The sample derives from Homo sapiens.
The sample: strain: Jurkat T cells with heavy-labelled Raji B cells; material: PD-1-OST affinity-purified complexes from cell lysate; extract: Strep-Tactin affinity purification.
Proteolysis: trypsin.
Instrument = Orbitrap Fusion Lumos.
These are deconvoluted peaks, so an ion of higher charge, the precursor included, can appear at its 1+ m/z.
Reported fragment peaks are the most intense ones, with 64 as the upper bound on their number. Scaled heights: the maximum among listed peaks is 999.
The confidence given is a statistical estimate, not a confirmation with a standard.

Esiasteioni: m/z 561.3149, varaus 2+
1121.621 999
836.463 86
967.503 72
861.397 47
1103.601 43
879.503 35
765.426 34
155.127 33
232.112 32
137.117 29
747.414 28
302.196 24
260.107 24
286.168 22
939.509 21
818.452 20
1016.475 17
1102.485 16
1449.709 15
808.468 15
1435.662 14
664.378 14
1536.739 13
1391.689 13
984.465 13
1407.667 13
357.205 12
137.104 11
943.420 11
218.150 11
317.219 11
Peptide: R(+10.01)QQQLTAMK(+8.01) (near certain)
PTMs: a heavy SILAC label on R1 and a heavy SILAC label on K9 | Molecular formula: C33[13C]12H82N10[15N]6O14S | Monoisotopic mass: 1120.6142 Da | Mass error: +1.0 ppm | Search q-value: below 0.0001 | Observed mass: 1120.615 Da
Ion assignments: p (1121.621), b(7) (836.463), b(8) (967.503), b(6) (765.426), y(1) (155.127), y(1)-18 (137.117), b(6)-18 (747.414), y(2) (286.168), a(8) (939.509), b(7)-18 (818.452), a(7) (808.468), b(5) (664.378), y(3) (357.205)